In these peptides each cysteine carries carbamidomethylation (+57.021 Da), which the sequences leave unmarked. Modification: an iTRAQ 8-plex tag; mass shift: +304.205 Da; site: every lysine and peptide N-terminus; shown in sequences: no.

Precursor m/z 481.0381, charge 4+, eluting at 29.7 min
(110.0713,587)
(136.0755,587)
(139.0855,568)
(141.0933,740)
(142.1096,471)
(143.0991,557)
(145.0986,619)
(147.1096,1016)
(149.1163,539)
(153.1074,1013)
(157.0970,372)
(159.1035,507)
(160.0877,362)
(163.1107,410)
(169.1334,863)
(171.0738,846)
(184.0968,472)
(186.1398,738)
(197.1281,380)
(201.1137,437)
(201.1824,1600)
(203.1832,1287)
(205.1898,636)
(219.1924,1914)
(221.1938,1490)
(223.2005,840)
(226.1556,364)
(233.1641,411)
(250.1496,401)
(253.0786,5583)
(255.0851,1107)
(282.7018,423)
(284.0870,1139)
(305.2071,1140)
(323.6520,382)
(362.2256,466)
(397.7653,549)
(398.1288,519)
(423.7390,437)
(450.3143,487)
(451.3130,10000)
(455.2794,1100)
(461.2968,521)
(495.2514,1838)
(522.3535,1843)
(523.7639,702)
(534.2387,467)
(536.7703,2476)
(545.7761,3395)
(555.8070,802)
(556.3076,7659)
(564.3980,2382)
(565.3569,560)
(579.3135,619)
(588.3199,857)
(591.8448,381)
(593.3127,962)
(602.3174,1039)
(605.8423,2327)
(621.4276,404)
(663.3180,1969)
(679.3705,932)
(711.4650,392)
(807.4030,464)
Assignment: GKDSDVFIK, 90%
Modifications: only the fixed ones
Chemical formula: C66[13C]21H145N20[15N]3O24
Precursor mass error: -11.2 ppm
Share of listed intensity explained: 35%
Bond coverage: 6 of 8
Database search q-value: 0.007
Observed mass: 1920.123 Da
Residues whose order the peaks leave open: G1-K2, S4-D5
Peak assignments:
  282.7018 y2++
  305.2071 tag ion
  397.7653 b2++
  451.3130 y1
  455.2794 b3++
  556.3076 b5++
  564.3980 y2
  605.8423 b6++
  679.3705 b7++
  711.4650 y3

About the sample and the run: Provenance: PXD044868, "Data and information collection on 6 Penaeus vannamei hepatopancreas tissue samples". Sample source (organism): Penaeus vannamei. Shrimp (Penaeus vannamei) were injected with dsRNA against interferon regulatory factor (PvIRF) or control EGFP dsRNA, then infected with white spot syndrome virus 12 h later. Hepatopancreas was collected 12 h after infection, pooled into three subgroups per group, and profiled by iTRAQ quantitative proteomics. Sample conditions: material: hepatopancreas; treatment: white spot syndrome virus infection; time: 12 h post infection. Protein cleavage by trypsin. What were the spectra measured on? Q Exactive HF.